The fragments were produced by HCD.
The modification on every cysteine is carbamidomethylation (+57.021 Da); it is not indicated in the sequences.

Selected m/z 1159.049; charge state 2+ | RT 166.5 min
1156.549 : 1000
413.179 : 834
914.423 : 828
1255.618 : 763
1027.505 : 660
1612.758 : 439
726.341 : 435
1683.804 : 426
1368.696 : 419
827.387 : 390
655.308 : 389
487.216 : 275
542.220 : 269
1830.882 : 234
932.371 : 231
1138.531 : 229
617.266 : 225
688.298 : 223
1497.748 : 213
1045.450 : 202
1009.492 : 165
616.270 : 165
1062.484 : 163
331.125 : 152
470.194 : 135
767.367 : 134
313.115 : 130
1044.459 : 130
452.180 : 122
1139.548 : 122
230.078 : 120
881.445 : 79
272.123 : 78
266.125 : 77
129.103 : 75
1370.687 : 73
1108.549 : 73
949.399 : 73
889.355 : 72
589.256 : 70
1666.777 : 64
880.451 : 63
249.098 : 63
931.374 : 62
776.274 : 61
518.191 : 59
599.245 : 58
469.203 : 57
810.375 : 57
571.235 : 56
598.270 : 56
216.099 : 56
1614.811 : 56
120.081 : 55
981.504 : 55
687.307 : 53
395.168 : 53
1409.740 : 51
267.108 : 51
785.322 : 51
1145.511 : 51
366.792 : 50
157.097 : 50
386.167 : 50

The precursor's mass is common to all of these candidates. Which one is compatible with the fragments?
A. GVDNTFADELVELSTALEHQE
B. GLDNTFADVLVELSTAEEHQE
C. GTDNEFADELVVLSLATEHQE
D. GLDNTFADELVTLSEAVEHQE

Candidate A, GVDNTFADELVELSTALEHQE. Matched b and y ions by option: 20 for A, 2 for B, 5 for C and 2 for D.

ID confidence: 0.99
Fragment annotation:
imm F	120.081
a2	129.103
b2	157.097
int. NT	216.099
int. DN	230.078
int. EH-H2O	249.098
int. HQ	266.125
int. EH	267.108
b3	272.123
int. DNT-H2O	313.115
int. DNT	331.125
b4	386.167
y3-H2O	395.168
y3	413.179
b5-H2O	469.203
b5-NH3	470.194
b5	487.216
y4	542.220
b6-H2O	616.270
b6-NH3	617.266
y5	655.308
b7-H2O	687.307
b7-NH3	688.298
y6	726.341
y7-NH3	810.375
y7	827.387
y8	914.423
b9-H2O	931.374
b9-NH3	932.371
b9	949.399
y9-H2O	1009.492
y9	1027.505
b10-H2O	1044.459
b10-NH3	1045.450
b10	1062.484
y10-H2O	1138.531
y10	1156.549
y11	1255.618
y12	1368.696
y13	1497.748
y14	1612.758
y15-NH3	1666.777
y15	1683.804
y16	1830.882